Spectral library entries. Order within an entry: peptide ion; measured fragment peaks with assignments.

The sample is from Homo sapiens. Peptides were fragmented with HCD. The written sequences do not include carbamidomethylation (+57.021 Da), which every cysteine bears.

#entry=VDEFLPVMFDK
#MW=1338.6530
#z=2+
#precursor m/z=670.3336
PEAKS
(736.368, 100.0) <y_6+>
(215.103, 50.2) <b_2+>
(344.145, 44.5) <b_3+>
(325.187, 31.6)
(120.081, 31.2) <imm(F)>
(235.144, 29.4)
(136.076, 28.9)
(849.453, 28.0) <y_7+>
(540.248, 24.9) <y_4+>
(392.144, 22.8) <int(DEF)>
(166.086, 22.0)
(187.107, 21.3) <a_2+>
(409.208, 19.9) <y_3+>
(186.087, 18.6)
(245.076, 18.0) <int(DE)>
(561.303, 17.9)
(263.139, 17.5)
(247.111, 17.4)
(814.468, 16.3)
(761.378, 15.8)
(237.124, 14.2)
(544.277, 14.1)
(996.518, 12.8) <y_8+>
(396.223, 12.8)
(197.129, 12.4) <int(PV)>
(147.113, 12.2) <y_1+>
(169.097, 10.8)
(590.266, 10.7) <int(PVMFD)>
(328.164, 10.3)
(262.139, 10.2) <y_2+>
(277.119, 10.0) <int(EF)>
(211.144, 9.9) <int(LP)>
(368.689, 9.0) <y_6++>
(183.149, 8.9) <int(LP-CO)>
(462.231, 8.8)
(158.092, 8.7)
(885.500, 8.6)
(102.055, 8.6) <imm(E)>
(1125.560, 8.5) <y_9+>
(304.133, 8.4)
(1240.590, 8.2) <y_10+>
(200.139, 8.1)
(228.134, 7.8)
(155.082, 7.6)
(505.228, 7.5) <int(DEFL)>
(169.134, 7.4) <int(PV-CO)>
(735.421, 7.3)
(316.151, 7.1) <a_3+>
(463.228, 7.1)
(334.178, 7.1)
(457.230, 6.9)
(690.341, 6.5)
(351.168, 6.4)
(249.123, 6.2) <int(EF-CO)>
(428.212, 6.0)
(662.316, 5.8)
(445.208, 5.7)
(491.214, 5.5) <b_4+>
(475.237, 5.4) <int(PVMF)>
(467.260, 3.4)
(639.317, 3.4) <y_5+>
(499.253, 3.3)
(315.130, 3.1)
(233.166, 3.0) <int(FL-CO)>
(231.113, 2.8)
(601.370, 2.7)
(185.165, 2.7)
(391.195, 2.6) <y_3-H2O+>
(811.357, 2.5)
(668.367, 2.5)
(903.493, 2.5)
(1242.613, 2.5)
(413.183, 2.5)
(632.330, 2.5)
(559.266, 2.4)
(645.321, 2.4)
(636.358, 2.4)
(217.082, 2.4) <int(DE-CO)>
(447.246, 2.3)
(829.362, 2.3)
(875.345, 2.3)
(405.215, 2.2)
(718.364, 2.2) <y_6-H2O+>
(874.336, 2.2)
(743.376, 2.2)
(129.102, 2.2) <y_1-H2O+>
(848.489, 2.2)
(278.117, 2.1)
(347.120, 2.1)
(127.087, 2.1)
(894.470, 2.0)
(261.161, 2.0) <int(FL)>
(368.233, 2.0)
(130.086, 2.0) <y_1-NH3+>
(928.415, 2.0)
(282.182, 1.9)
(473.202, 1.9) <b_4-H2O+>
(175.119, 1.9)
(414.194, 1.9)
(576.305, 1.8)
Confidence in the match: 99%

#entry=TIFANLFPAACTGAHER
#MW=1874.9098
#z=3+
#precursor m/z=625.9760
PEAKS
(187.144, 100.0) <a_2+>
(1069.533, 54.9)
(120.081, 51.8) <imm(F)>
(215.139, 38.4) <b_2+>
(1069.415, 34.1)
(791.444, 32.3)
(535.253, 29.6) <y_10++>
(333.155, 29.0)
(186.087, 25.6)
(216.113, 18.8)
(191.117, 18.3)
(219.112, 15.7)
(129.102, 15.3)
(901.425, 14.7)
(175.119, 13.4) <y_1+>
(244.108, 13.3)
(200.139, 13.2)
(132.081, 12.4)
(314.153, 12.4)
(670.341, 11.9) <y_6+>
(299.170, 11.9)
(569.288, 11.7) <y_5+>
(466.232, 11.5)
(228.134, 10.7)
(1216.616, 10.5)
(147.113, 10.4)
(240.134, 9.4)
(169.097, 9.3)
(219.080, 9.1)
(1007.547, 8.9)
(1216.474, 8.8)
(830.384, 8.8)
(362.206, 8.6) <b_3+>
(446.240, 8.6)
(972.470, 8.5)
(256.129, 8.3)
(579.327, 7.9)
(791.369, 7.7)
(130.086, 7.6)
(136.075, 7.6)
(418.248, 7.2)
(401.222, 6.9)
(187.086, 6.7)
(243.134, 6.7)
(441.225, 6.7) <y_3+>
(261.160, 6.6)
(141.102, 6.1)
(283.141, 6.0)
(159.092, 5.9)
(694.388, 5.7)
(263.139, 5.6)
(201.123, 5.6)
(285.156, 5.6)
(234.145, 5.6)
(365.187, 5.5)
(173.128, 5.4)
(199.180, 5.3)
(245.128, 5.2)
(316.114, 5.2)
(920.497, 5.1)
(212.103, 5.0)
(359.137, 5.0)
(233.165, 4.9)
(171.112, 4.9)
(901.338, 4.9)
(183.113, 4.7)
(375.205, 4.6) <int(NLF)>
(185.092, 4.6)
(284.140, 4.5)
(435.207, 4.5)
(356.201, 4.3)
(355.199, 4.2)
(191.084, 4.2)
(972.371, 4.1)
(201.069, 4.0)
(294.182, 4.0)
(213.087, 4.0)
(831.922, 3.9)
(763.460, 3.9)
(254.150, 3.9)
(1120.633, 3.9)
(508.294, 3.8)
(213.159, 3.8)
(608.790, 3.8) <y_11++>
(185.165, 3.8)
(565.322, 3.8)
(692.417, 3.7)
(1007.444, 3.7)
(451.203, 3.7) <y_8++>
(258.109, 3.7)
(429.200, 3.6)
(512.262, 3.6) <y_4+>
(396.216, 3.5)
(1259.407, 3.5)
(110.071, 3.5) <imm(H)>
(830.306, 3.5)
(652.326, 3.5) <y_6-H2O+>
(481.253, 3.4)
(158.092, 3.4) <y_1-NH3+>
(548.296, 3.4)
Confidence in the match: 99%

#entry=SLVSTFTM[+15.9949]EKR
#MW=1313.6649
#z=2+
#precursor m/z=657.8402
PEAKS
(173.129, 100.0) <a_2+>
(201.124, 62.6) <b_2+>
(951.489, 50.5) <y_8-CH4SO+>
(1015.490, 30.9) <y_8+>
(303.215, 26.1) <y_2+>
(616.344, 20.3) <y_5-CH4SO+>
(763.407, 19.7) <y_6-CH4SO+>
(175.120, 19.3) <y_1+>
(1050.567, 15.5)
(827.403, 13.0) <y_6+>
(1114.554, 12.5) <y_9+>
(680.340, 12.4) <y_5+>
(864.457, 12.1) <y_7-CH4SO+>
(300.191, 11.3) <b_3+>
(508.247, 10.2) <y_8++>
(928.459, 9.7) <y_7+>
(476.250, 9.5) <y_8-CH4SO++>
(515.295, 8.4) <y_4-CH4SO+>
(557.784, 8.3) <y_9++>
(120.082, 7.7) <imm(F)>
(431.055, 7.6)
(525.785, 7.1) <y_9-CH4SO++>
(129.102, 6.1)
(1115.571, 3.7)
(187.108, 3.6) <int(VS)>
(431.111, 3.3)
(464.731, 3.1) <y_7++>
(382.207, 2.9) <y_6-CH4SO++>
(221.129, 2.8) <int(TF-CO)>
(931.471, 2.6)
(255.170, 2.5)
(432.732, 2.5) <y_7-CH4SO++>
(282.182, 2.5) <b_3-H2O+>
(252.134, 2.4)
(1245.003, 2.3)
(933.478, 2.3)
(625.840, 2.3) <p-CH4SO++>
(801.492, 2.3)
(185.165, 2.3)
(1357.871, 2.2)
(903.672, 2.1)
(374.214, 2.1)
(758.373, 2.0)
(141.102, 2.0)
(648.835, 1.9) <p-H2O++>
(270.146, 1.9)
(279.281, 1.9)
(414.206, 1.8) <y_6++>
(353.179, 1.8)
(244.164, 1.8)
(380.448, 1.7)
(258.179, 1.6)
(231.114, 1.6) <int(TF-H2O)>
(249.122, 1.6) <int(TF)>
(318.146, 1.6)
(155.082, 1.4)
(158.985, 1.3)
(204.671, 1.3)
(147.113, 1.3)
(126.092, 1.2)
(143.639, 1.2)
(112.087, 1.2) <imm(R-NH3)>
(128.164, 1.1)
(143.082, 1.0)
Confidence in the match: 99%

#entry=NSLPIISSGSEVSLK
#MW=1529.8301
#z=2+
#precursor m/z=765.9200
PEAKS
(1216.682, 100.0) <y_12+>
(893.458, 49.0) <y_9+>
(315.167, 45.3) <b_3+>
(1006.544, 41.9) <y_10+>
(211.145, 31.4) <int(LP)>
(183.150, 26.0) <int(LP-CO)>
(202.083, 25.9) <b_2+>
(297.156, 25.5) <b_3-H2O+>
(129.103, 24.8) <y_1-H2O+>
(608.844, 19.5) <y_12++>
(806.425, 14.3) <y_8+>
(324.229, 12.9) <int(LPI)>
(298.138, 10.7) <b_3-NH3+>
(719.395, 9.6) <y_7+>
(1119.615, 8.8)
(1266.625, 8.4)
(839.390, 7.7)
(1330.600, 7.6)
(226.119, 7.5)
(174.088, 7.5) <a_2+>
(1101.515, 7.4)
(279.146, 6.9)
(136.076, 6.8)
(175.120, 6.6)
(727.412, 6.6)
(200.140, 6.5)
(739.415, 6.3)
(1265.625, 6.3)
(347.234, 6.1) <y_3+>
(147.113, 5.9) <y_1+>
(923.499, 5.9)
(185.165, 5.7)
(446.299, 5.1) <y_4+>
(938.461, 5.0)
(184.072, 4.9) <b_2-H2O+>
(733.383, 4.8)
(280.129, 4.7)
(120.081, 4.6)
(509.992, 4.4)
(771.394, 4.3)
(870.455, 4.3)
(924.471, 4.3)
(159.092, 4.2)
(1188.550, 4.1)
(110.072, 4.0)
(1189.532, 4.0)
(519.251, 3.9)
(747.366, 3.9)
(238.119, 3.9)
(435.272, 3.8)
(547.240, 3.8)
(1183.547, 3.6)
(1329.589, 3.6)
(860.460, 3.5)
(939.484, 3.5) <b_10-NH3+>
(1198.684, 3.4)
(130.087, 3.3) <y_1-NH3+>
(287.172, 3.3) <a_3+>
(412.221, 3.3) <b_4+>
(662.378, 3.2) <y_6+>
(895.479, 3.2)
(1118.554, 3.2)
(267.146, 3.1)
(665.398, 3.1)
(990.501, 3.1)
(632.337, 3.1)
(768.342, 3.1)
(155.082, 3.0)
(650.300, 2.9)
(260.197, 2.8) <y_2+>
(1054.502, 2.7)
(486.304, 2.7)
(212.103, 2.7)
(216.098, 2.6)
(157.061, 2.6)
(246.181, 2.5)
(957.491, 2.5)
(411.259, 2.5) <int(SLPI)>
(668.335, 2.5)
(405.210, 2.5)
(1100.518, 2.5)
(269.160, 2.5)
(393.250, 2.5)
(240.098, 2.4)
(228.134, 2.4)
(1053.529, 2.4)
(185.092, 2.4)
(989.515, 2.3) <y_10-NH3+>
(811.377, 2.3)
(198.088, 2.2)
(529.226, 2.2)
(729.340, 2.1)
(213.160, 2.1)
(1052.560, 2.1)
(660.316, 2.1)
(1190.556, 2.1)
(256.130, 2.1)
(183.113, 2.1)
(1182.550, 2.1)
(728.405, 2.1)
Confidence in the match: 99%

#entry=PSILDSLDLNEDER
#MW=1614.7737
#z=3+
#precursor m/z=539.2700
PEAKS
(662.282, 100.0) <y_5+>
(304.165, 74.1) <y_2+>
(841.439, 50.8) <b_8+>
(890.391, 47.1) <y_7+>
(775.365, 37.5) <y_6+>
(595.314, 37.2) <b_6-H2O+>
(548.238, 35.2) <y_4+>
(613.323, 31.8) <b_6+>
(201.126, 31.0) <int(SI)>
(526.296, 29.9) <b_5+>
(298.179, 27.6) <b_3+>
(663.277, 26.5)
(280.169, 22.7) <b_3-H2O+>
(645.258, 22.0) <y_5-NH3+>
(873.371, 19.7) <y_7-NH3+>
(673.250, 19.6)
(419.192, 18.9) <y_3+>
(175.121, 18.6) <y_1+>
(301.063, 17.7)
(577.304, 15.8)
(411.266, 15.7) <b_4+>
(120.083, 15.1)
(383.270, 14.7) <a_4+>
(480.288, 13.5)
(229.121, 12.8) <int(LD)>
(299.066, 12.6)
(340.706, 11.8)
(530.225, 11.8) <y_4-H2O+>
(454.978, 11.6)
(185.094, 11.6) <b_2+>
(502.770, 7.1)
(447.263, 6.7)
(508.283, 6.6) <b_5-H2O+>
(758.343, 6.4) <y_6-NH3+>
(316.153, 5.9) <int(LDS)>
(855.357, 5.6)
(129.104, 5.6)
(298.145, 5.5) <int(LDS-H2O)>
(367.202, 5.5)
(173.131, 5.2) <int(SI-CO)>
(167.083, 4.9) <b_2-H2O+>
(412.265, 4.9)
(708.405, 4.6) <b_7-H2O+>
(1297.717, 4.5)
(482.234, 4.2)
(338.679, 4.1)
(472.209, 4.0) <int(DLNE)>
(349.190, 3.9)
(417.040, 3.9)
(507.979, 3.8)
(585.336, 3.7)
(496.993, 3.6)
(284.607, 3.6)
(526.780, 3.5)
(157.099, 3.4) <a_2+>
(462.276, 3.4)
(429.236, 3.3) <int(SILD)>
(544.261, 3.2)
(647.527, 3.2)
(388.185, 3.2) <y_6++>
(203.069, 3.1) <int(DS)>
(136.077, 3.1)
(284.013, 3.0)
(411.329, 3.0)
(228.136, 2.9) <int(LN)>
(286.153, 2.9) <y_2-H2O+>
(199.180, 2.7)
(215.688, 2.7)
(280.196, 2.5)
(190.633, 2.3)
(116.206, 2.0)
Confidence in the match: 99%